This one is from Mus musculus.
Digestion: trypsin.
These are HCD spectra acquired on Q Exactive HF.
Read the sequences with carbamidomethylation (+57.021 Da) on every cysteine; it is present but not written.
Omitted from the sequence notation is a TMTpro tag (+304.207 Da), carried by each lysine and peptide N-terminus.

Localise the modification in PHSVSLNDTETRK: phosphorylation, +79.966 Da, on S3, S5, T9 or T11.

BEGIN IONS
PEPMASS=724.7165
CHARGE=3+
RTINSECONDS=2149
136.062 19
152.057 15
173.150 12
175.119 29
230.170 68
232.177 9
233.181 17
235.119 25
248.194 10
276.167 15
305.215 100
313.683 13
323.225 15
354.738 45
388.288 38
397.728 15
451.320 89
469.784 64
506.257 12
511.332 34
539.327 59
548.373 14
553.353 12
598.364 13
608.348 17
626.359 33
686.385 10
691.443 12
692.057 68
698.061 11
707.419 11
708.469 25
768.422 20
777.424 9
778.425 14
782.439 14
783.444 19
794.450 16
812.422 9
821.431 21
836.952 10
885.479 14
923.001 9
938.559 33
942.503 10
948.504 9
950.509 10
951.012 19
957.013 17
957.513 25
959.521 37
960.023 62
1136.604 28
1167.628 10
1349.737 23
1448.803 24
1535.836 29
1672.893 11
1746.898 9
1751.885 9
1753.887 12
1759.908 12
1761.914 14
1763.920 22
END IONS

The residue carrying it is S5: PHSVS[Phospho]LNDTETRK. There is a fit between b3++ at 313.683 and b3 at 626.359 and S5, and none between b3++ at 313.683 and b3 at 626.359 and S3. It is S5, and not T9, that fits y5++ at 469.784, y5 at 938.559 and y7 at 1167.628. S5, not T11, is consistent with y3++ at 354.738, y5++ at 469.784 and y5 at 938.559.

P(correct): 0.99
Peak assignments:
| m/z | ion |
|---|---|
| 451.32 | y1 |
| 708.47 | y3 |
| 354.74 | y3++ |
| 938.56 | y5 |
| 469.78 | y5++ |
| 1167.63 | y7 |
| 539.33 | b2 |
| 626.36 | b3 |
| 313.68 | b3++ |
| 691.44 | y3-NH3 |
| 1349.74 | y9-H3PO4 |
| 1448.80 | y10-H3PO4 |
| 1535.84 | y11-H3PO4 |
| 768.42 | y11-H3PO4++ |
| 1672.89 | y12-H3PO4 |
| 836.95 | y12-H3PO4++ |
| 608.35 | b3-H2O |
| 707.42 | b4-H2O |
| 794.45 | b5-H3PO4 |
| 397.73 | b5-H3PO4++ |
| 1136.60 | b8-H3PO4 |
| 812.42 | b12-H3PO4++ |
| 511.33 | a2 |
| 598.36 | a3 |
| 692.06 | parent-H3PO4+++ |
| 305.22 | intact tag |